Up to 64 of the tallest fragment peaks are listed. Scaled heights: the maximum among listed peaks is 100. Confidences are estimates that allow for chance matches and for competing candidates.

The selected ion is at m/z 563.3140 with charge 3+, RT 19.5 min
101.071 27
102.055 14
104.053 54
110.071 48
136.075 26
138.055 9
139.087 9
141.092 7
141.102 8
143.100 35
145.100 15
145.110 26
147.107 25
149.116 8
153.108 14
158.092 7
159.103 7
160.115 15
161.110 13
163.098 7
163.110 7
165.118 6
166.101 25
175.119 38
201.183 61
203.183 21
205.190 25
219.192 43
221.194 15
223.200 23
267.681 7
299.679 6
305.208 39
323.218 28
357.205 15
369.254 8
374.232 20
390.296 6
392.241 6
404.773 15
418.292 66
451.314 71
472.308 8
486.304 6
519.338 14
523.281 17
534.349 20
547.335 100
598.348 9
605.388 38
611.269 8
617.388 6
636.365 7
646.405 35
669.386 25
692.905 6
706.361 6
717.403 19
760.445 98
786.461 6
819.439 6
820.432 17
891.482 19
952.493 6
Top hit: [+304.2054]-LEVNMQAM[+15.9949]K[+304.2054] 99%
Modified residues: an iTRAQ 8-plex tag on the N-terminus, oxidation on M8 and an iTRAQ 8-plex tag on K9
Molecular formula: C58[13C]14H126N18[15N]2O21S2
Calculated monoisotopic mass: 1686.9258 Da
Error: -3.3 ppm
Backbone bonds with an ion: 8 of 8
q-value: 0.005
Stretches of unproven order: none
Peak labels: imm(Q) = 101.071 | imm(E) = 102.055 | imm(M) = 104.053 | y2-CH4SO++ = 267.681 | y2++ = 299.679 | whole tag = 305.208 | a1 = 390.296 | b1 = 418.292 | y1 = 451.314 | a2 = 519.338 | y2-CH4SO = 534.349 | b2 = 547.335 | y2 = 598.348 | y3-CH4SO = 605.388 | b3 = 646.405 | y3 = 669.386 | b4 = 760.445 | b5 = 891.482

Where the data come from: Digest: trypsin. Instrument: Q Exactive.